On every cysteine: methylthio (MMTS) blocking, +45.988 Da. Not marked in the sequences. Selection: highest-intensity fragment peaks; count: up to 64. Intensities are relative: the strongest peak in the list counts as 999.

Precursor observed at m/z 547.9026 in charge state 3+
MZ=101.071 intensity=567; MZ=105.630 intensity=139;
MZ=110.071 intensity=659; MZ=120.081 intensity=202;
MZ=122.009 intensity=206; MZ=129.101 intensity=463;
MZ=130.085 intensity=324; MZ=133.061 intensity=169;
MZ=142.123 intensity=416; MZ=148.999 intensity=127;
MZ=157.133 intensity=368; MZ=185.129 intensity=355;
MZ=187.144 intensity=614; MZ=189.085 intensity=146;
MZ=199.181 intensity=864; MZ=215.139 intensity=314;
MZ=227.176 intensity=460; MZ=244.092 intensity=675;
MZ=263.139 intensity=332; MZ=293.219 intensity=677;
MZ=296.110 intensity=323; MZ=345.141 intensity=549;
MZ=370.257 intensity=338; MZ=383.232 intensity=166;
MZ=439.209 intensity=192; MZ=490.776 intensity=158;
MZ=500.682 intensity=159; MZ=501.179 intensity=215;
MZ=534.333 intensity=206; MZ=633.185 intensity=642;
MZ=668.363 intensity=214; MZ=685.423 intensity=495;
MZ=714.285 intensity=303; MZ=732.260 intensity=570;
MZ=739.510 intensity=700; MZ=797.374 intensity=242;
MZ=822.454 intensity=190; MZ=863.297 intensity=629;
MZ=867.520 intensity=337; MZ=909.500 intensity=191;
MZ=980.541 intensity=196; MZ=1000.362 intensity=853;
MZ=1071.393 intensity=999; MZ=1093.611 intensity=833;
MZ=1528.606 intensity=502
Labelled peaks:
296.110	y_2
633.185	y_5
732.260	y_6
863.297	y_7
1000.362	y_8
500.682	y_8²⁺
1071.393	y_9
714.285	y_12²⁺
1528.606	y_13
215.139	b_2
129.101	y_1-H2O
130.085	y_1-NH3
187.144	a_2
345.141	internal-TDQ
439.209	internal-AHMV
101.071	imm Q
110.071	imm H
Rank 1: ITDQIAHMVSTCCK
Chance of being right: 99%
Alternative assignments: none
Molecular formula: C65H112N18O21S5
Calculated mass: 1640.6853 Da
Explained intensity: 47%
Bond coverage: 8 of 13
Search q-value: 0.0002

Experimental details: Sample organism: Acipenser baerii. The proteins had been digested by trypsin. Spectra were acquired on Orbitrap Exploris 480.